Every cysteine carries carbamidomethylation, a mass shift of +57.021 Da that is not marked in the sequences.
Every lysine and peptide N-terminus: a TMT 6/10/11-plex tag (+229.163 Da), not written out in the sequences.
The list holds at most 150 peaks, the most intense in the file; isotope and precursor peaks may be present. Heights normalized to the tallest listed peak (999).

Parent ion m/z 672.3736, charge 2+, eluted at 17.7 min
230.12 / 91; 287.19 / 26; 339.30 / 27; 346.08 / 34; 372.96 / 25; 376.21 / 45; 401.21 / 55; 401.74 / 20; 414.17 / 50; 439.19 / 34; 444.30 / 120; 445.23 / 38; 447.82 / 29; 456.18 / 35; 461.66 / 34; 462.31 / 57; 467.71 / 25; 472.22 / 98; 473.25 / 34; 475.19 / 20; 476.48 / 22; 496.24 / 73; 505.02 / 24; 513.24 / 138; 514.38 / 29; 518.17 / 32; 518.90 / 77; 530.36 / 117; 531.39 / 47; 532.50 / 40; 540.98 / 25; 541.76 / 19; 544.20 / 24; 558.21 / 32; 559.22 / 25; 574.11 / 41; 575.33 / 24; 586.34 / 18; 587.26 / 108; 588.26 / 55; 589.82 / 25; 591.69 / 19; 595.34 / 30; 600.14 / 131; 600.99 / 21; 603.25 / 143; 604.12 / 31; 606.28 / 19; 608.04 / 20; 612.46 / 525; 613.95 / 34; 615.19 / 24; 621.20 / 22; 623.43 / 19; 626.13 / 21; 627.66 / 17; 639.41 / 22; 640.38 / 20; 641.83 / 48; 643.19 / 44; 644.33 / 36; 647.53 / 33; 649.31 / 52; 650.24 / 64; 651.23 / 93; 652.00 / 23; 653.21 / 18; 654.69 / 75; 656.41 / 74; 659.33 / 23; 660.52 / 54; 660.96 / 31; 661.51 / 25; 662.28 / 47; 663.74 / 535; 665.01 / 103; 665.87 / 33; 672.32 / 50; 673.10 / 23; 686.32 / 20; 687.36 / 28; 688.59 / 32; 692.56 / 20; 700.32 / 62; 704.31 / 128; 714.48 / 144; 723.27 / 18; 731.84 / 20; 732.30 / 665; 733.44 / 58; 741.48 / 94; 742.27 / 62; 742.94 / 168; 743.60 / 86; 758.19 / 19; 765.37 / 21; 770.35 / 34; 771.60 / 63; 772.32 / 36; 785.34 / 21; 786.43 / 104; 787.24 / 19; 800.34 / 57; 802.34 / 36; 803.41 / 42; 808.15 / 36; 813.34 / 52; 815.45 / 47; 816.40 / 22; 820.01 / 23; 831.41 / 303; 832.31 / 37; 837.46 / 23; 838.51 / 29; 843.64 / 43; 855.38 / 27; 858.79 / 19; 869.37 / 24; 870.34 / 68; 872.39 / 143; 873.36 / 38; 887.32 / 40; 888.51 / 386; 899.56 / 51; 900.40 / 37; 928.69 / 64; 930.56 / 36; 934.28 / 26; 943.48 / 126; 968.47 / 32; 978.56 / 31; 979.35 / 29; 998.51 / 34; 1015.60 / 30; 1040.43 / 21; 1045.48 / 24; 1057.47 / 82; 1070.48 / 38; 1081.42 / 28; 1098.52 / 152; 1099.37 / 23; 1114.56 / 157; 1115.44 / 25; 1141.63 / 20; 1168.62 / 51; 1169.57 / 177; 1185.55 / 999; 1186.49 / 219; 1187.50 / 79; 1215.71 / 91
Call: GNAMEVGPLAR [0.99]
Mass error: +7.2 ppm | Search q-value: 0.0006 | Species: Escherichia coli | Neutral mass: 1342.733 Da
Peak annotations: 287.19 (b(1)) | 401.21 (b(2)) | 439.19 (y(4)-NH3) | 444.30 (a(3)) | 456.18 (y(4)) | 472.22 (b(3)) | 473.25 (b(3) 13C) | 496.24 (y(5)-NH3) | 513.24 (y(5)) | 514.38 (y(5) 13C) | 595.34 (y(6)-NH3) | 603.25 (b(4)) | 604.12 (b(4) 13C) | 612.46 (y(6)) | 663.74 (prec-H2O^2) | 704.31 (a(5)) | 732.30 (b(5)) | 733.44 (b(5) 13C) | 741.48 (y(7)) | 813.34 (b(6)-H2O) | 831.41 (b(6)) | 832.31 (b(6) 13C) | 855.38 (y(8)-NH3) | 870.34 (b(7)-H2O) | 872.39 (y(8)) | 873.36 (y(8) 13C) | 888.51 (b(7)) | 943.48 (y(9)) | 968.47 (b(8)-NH3) | 1040.43 (y(10)-NH3) | 1057.47 (y(10)) | 1098.52 (b(9)) | 1099.37 (b(9) 13C) | 1169.57 (b(10))

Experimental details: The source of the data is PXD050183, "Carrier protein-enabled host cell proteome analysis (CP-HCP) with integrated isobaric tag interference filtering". Sample from Escherichia coli. The sample: strain: DH5-alpha; material: cell lysate digest; medium: LB broth. Protease used: trypsin. Which instrument and fragmentation? Orbitrap Fusion and CID. Fragment m/z values are accurate only to about 0.5.